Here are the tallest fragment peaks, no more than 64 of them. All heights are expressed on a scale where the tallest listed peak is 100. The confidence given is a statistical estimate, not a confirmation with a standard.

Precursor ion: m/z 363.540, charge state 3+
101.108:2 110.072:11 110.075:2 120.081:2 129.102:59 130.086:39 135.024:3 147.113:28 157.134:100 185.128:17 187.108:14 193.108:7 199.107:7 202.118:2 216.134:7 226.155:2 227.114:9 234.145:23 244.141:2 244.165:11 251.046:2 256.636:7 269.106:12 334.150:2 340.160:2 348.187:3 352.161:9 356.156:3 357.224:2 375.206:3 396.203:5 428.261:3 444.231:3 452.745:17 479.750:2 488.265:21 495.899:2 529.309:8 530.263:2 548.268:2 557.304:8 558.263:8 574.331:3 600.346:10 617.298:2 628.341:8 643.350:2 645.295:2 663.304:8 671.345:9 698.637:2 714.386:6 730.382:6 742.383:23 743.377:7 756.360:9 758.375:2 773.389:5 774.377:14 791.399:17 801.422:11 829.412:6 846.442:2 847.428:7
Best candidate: LAISREANSK (99%)
Theoretical neutral mass: 1087.5986 Da
Explained intensity: 59%
Backbone bonds with an ion: 7 of 9
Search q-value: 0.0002
Taxon: Mus musculus
Neutral mass: 1087.598 Da
Order not shown by the fragments: S4-R5, E6-A7
What each peak is:
157.134  a2
129.102  y1-18
130.086  y1-17
147.113  y1
234.145  y2
488.265  y9^2+
452.745  y8^2+
791.399  y7
185.128  b2
774.377  y7-17
216.134  y2-18
396.203  y7^2+
773.389  y7-18
428.261  internal AISR
444.231  y8-17^2+
348.187  y3
357.224  internal ISR
101.108  immonium K
244.141  internal SR
548.268  y5
479.750  y9-17^2+

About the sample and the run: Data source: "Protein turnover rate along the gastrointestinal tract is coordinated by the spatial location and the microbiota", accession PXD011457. Species sampled: Mus musculus. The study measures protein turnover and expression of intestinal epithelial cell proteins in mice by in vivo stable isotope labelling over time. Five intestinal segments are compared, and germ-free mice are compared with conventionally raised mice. Recorded for this sample: treatment: germ-free. The proteins had been digested by trypsin. Fragmentation technique: HCD.